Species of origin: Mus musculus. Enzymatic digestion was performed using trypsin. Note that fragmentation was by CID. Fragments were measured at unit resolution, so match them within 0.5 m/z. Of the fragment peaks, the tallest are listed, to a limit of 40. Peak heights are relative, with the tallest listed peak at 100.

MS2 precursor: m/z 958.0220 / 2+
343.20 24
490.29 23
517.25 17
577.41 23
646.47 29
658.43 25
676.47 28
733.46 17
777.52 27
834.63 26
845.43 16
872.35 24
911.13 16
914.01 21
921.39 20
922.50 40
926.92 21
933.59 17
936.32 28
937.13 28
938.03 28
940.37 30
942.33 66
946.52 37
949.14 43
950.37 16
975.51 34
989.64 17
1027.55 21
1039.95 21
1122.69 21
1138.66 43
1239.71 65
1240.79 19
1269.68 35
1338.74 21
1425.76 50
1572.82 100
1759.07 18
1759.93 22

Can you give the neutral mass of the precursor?
By the relation M = (m/z − 1.00728) × 2, M is 1914.029 Da.

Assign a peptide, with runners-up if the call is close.
1. (tmt)-IFSVTYSLEELQTR (prob. 0.99)

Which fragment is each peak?
b1 at 343.20 | b2 at 490.29 | y4 at 517.25 | b3 at 577.41 | y5 at 646.47 | b4-18 at 658.43 | b4 at 676.47 | b5 at 777.52 | b6-18 at 922.50 | precursor-18^2+ at 949.14 | y8 at 975.51 | b7 at 1027.55 | b8-18 at 1122.69 | y9 at 1138.66 | y10 at 1239.71 | y10 M+1 at 1240.79 | b9 at 1269.68 | y11 at 1338.74 | y12 at 1425.76 | y13 at 1572.82

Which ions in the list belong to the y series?
y4, y5, y8, y9, y10, y11, y12 and y13.

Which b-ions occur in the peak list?
b1, b2, b3, b4, b5, b7 and b9.

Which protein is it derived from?
UDP-glucuronosyltransferase 1A6 (Ugt1a6, Q64435), residues 77 to 90 (shared; other genes: 1).

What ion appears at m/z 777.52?
The ion b5 gives the peak at m/z 777.52; it corresponds to the first 5 residues (IFSVT), charge 1+.